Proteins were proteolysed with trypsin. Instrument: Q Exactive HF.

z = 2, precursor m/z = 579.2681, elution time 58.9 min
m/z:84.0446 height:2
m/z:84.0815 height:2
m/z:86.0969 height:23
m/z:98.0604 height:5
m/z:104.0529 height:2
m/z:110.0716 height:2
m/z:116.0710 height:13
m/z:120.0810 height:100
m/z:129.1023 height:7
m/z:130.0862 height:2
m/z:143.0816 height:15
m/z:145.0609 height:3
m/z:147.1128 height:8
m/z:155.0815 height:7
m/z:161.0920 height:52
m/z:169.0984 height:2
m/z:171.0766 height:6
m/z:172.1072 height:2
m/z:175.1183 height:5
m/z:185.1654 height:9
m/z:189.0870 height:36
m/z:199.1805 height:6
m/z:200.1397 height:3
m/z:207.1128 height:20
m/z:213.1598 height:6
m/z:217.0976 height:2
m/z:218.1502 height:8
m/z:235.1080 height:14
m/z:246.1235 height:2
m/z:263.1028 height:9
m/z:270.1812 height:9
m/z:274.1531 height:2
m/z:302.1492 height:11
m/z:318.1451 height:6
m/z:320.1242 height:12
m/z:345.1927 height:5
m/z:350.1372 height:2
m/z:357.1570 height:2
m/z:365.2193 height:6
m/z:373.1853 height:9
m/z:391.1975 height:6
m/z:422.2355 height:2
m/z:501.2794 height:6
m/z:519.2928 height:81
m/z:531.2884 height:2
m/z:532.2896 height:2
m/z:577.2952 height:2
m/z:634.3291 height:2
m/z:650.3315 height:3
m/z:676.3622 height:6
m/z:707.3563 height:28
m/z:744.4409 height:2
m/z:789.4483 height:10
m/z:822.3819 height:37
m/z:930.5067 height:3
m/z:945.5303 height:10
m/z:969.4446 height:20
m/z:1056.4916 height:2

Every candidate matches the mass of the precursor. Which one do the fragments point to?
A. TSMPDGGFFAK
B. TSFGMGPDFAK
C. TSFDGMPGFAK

(C)
b and y ions that find a matching peak: 7 for A, 9 for B and 11 for C.

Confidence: 0.99
Identified fragments: 84.08 -> Imm-K-NH3 | 104.05 -> Imm-M | 120.08 -> Imm-F | 129.10 -> y1-H2O+ | 130.09 -> y1-NH3+ | 147.11 -> y1+ | 155.08 -> int PG | 161.09 -> a2+ | 171.08 -> b2-H2O+ | 189.09 -> b2+ | 200.14 -> y2-H2O+ | 207.11 -> int SF-CO | 217.10 -> int SF-H2O | 218.15 -> y2+ | 235.11 -> int SF | 263.10 -> int FD | 302.15 -> int PGF | 318.15 -> b3-H2O+ | 320.12 -> int FDG | 350.14 -> int SFD | 365.22 -> y3+ | 373.19 -> int PGFA | 422.24 -> y4+ | 519.29 -> y5+ | 650.33 -> y6+ | 707.36 -> y7+ | 822.38 -> y8+ | 969.44 -> y9+ | 1056.49 -> y10+